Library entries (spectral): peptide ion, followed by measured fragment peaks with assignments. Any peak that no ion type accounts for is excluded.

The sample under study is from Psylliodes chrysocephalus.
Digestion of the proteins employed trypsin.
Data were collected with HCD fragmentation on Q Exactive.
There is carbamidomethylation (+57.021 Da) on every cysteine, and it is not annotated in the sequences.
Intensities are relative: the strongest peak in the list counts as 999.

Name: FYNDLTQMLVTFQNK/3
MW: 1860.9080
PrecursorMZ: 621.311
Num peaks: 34
129.102 181 y1-H2O
136.076 528 immonium Y
147.113 106 y1
173.128 109 internal VT-CO
201.124 331 internal VT
217.135 199 internal ML-CO
221.129 144 internal TF-CO
229.119 167 internal DL
230.114 83 internal TQ
245.130 123 internal ML
249.123 121 internal TF
261.155 367 y2
276.134 150 internal FQ
278.113 105 internal YN
283.144 350 a2
311.138 123 b2
343.159 94 internal NDL
371.203 163 y3-H2O
372.186 279 y3-NH3
377.181 112 internal TFQ
389.216 182 y3
393.139 110 internal YND
536.284 457 y4
540.206 241 b4
637.331 999 y5
653.296 172 b5
736.405 897 y6
849.487 358 y7
864.386 107 b7-H2O
865.379 134 b7-NH3
882.398 232 b7
980.519 215 y8
996.411 85 b8-NH3
1013.438 193 b8
Certainty: firm

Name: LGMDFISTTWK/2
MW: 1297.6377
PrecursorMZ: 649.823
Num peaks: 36
104.053 999 immonium M
120.081 222 immonium F
129.102 119 y1-H2O
130.086 98 y1-NH3
143.118 173 a2
147.113 218 y1
159.091 145 immonium W
161.074 85 internal GM-CO
171.113 460 b2
189.069 66 internal GM
201.122 63 internal IS
219.079 65 internal MD-CO
233.165 99 internal FI-CO
235.106 44 internal DF-CO
247.074 225 internal MD
261.159 84 internal FI
263.103 81 internal DF
302.151 69 b3
304.096 219 internal GMD
333.191 310 y2
376.186 65 internal DFI
394.143 126 internal MDF
417.180 250 b4
434.240 221 y3
451.165 82 internal GMDF
535.287 220 y4
536.250 119 a5
564.249 103 b5
604.307 56 y5-H2O
622.319 897 y5
735.402 559 y6
882.472 551 y7
979.481 49 y8-H2O
997.498 737 y8
1128.538 175 y9
1185.559 592 y10
Certainty: firm